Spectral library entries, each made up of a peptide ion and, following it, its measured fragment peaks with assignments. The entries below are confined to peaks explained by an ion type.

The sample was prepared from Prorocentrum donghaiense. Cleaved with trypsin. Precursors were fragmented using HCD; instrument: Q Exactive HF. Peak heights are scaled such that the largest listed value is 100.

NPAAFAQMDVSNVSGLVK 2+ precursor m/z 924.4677
```text
101.071  8 "imm Q"
104.053  3 "imm M"
120.081  21 "imm F"
129.102  25 "y1-H2O"
130.086  11 "y1-NH3"
147.113  22 "y1"
159.113  20 "internal VS-CO"
169.097  14 "internal PA"
171.112  4 "internal GL"
184.107  9 "a2"
186.123  3 "internal NV-CO"
187.108  4 "internal VS"
195.076  22 "b2-NH3"
200.102  4 "internal AQ"
212.103  100 "b2"
214.119  5 "internal NV"
219.112  9 "internal AF"
240.134  20 "internal PAA"
246.181  8 "y2"
258.144  10 "internal SGL"
265.129  24 "b3-H2O"
266.113  40 "b3-NH3"
283.140  62 "b3"
290.149  11 "internal AAF"
326.182  8 "a4"
336.166  4 "b4-H2O"
337.149  43 "b4-NH3"
354.176  62 "b4"
416.285  10 "y4"
458.239  8 "internal PAAFA"
473.252  10 "a5"
484.217  23 "b5-NH3"
501.244  15 "b5"
503.316  22 "y5"
555.256  10 "b6-NH3"
572.280  10 "b6"
602.388  4 "y6"
716.428  9 "y7"
803.459  24 "y8"
902.529  15 "y9"
1017.558  18 "y10"
1148.591  28 "y11"
1259.626  13 "y12-NH3"
1276.658  17 "y12"
1347.689  29 "y13"
1494.762  23 "y14"
1565.789  14 "y15"
```
Estimated probability: 99%

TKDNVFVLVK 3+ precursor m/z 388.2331
```text
120.081  100 "imm F"
129.102  33 "y1-H2O"
130.086  19 "y1-NH3"
147.113  44 "y1"
185.164  22 "internal VL-CO"
213.159  23 "internal VL"
219.149  10 "internal VF-CO"
230.077  4 "internal DN"
246.181  23 "y2"
247.144  18 "internal VF"
329.143  4 "internal DNV"
345.179  4 "b3"
359.264  11 "y3"
360.227  5 "internal FVL"
442.191  4 "b4-NH3"
458.334  18 "y4"
459.217  9 "b4"
530.293  3 "a5"
541.262  2 "b5-NH3"
558.287  3 "b5"
605.400  4 "y5"
```
Estimated probability: 99%

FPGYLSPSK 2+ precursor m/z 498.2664
```text
120.081  100 "imm F"
127.086  3 "internal PG-CO"
129.102  28 "y1-H2O"
130.086  10 "y1-NH3"
136.075  17 "imm Y"
147.112  20 "y1"
155.081  18 "internal PG"
173.128  3 "internal LS-CO"
183.113  2 "internal LS-H2O"
201.123  3 "internal LS"
217.134  14 "a2"
234.145  4 "y2"
245.127  9 "b2"
313.186  2 "y3-H2O"
318.144  9 "internal PGY"
331.195  27 "y3"
418.229  16 "y4"
518.256  2 "internal PGYLS"
531.311  7 "y5"
694.379  8 "y6"
751.396  29 "y7"
848.448  9 "y8"
```
Estimated probability: 90%

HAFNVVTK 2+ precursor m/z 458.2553
```text
110.071  100 "imm H"
120.081  10 "imm F"
129.102  44 "y1-H2O"
130.086  24 "y1-NH3"
147.112  35 "y1"
171.149  10 "internal VV-CO"
181.108  20 "a2"
199.142  4 "internal VV"
209.103  35 "b2"
230.149  12 "y2-H2O"
248.160  33 "y2"
262.118  4 "internal FN"
313.185  3 "internal NVV"
333.154  5 "internal AFN"
347.228  3 "y3"
361.184  3 "internal FNV"
432.226  5 "internal AFNV"
470.216  22 "b4"
541.286  10 "a5"
552.255  3 "b5-NH3"
569.281  29 "b5"
668.350  5 "b6"
707.408  4 "y6"
778.439  10 "y7"
```
Estimated probability: 99%

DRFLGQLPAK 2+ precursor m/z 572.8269
```text
101.071  14 "imm Q"
120.081  35 "imm F"
129.102  66 "y1-H2O"
130.086  36 "y1-NH3"
147.113  75 "y1"
200.139  13 "y2-H2O"
201.123  5 "y2-NH3"
218.150  29 "y2"
255.109  12 "b2-NH3"
272.135  7 "b2"
297.191  8 "y3-H2O"
315.202  100 "y3"
402.176  5 "b3-NH3"
589.308  9 "b5"
613.362  6 "y6"
689.373  9 "a6"
709.423  10 "y7-NH3"
717.366  54 "b6"
802.455  68 "a7"
830.451  60 "b7"
970.546  14 "a9"
998.543  11 "b9"
```
Estimated probability: 99%

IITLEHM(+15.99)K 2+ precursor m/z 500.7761
```text
110.071  23 "imm H"
129.102  37 "y1-H2O"
130.086  11 "y1-NH3"
147.112  16 "y1"
199.180  100 "a2"
227.174  27 "b2"
230.149  5 "y2-CH4SO"
294.147  12 "y2"
328.221  4 "b3"
367.210  8 "y3-CH4SO"
431.205  13 "y3"
481.240  11 "internal TLEH"
496.250  7 "y4-CH4SO"
560.244  8 "y4"
609.330  6 "y5-CH4SO"
673.336  7 "y5"
710.383  43 "y6-CH4SO"
774.380  37 "y6"
823.467  7 "y7-CH4SO"
887.462  6 "y7"
```
Estimated probability: 99%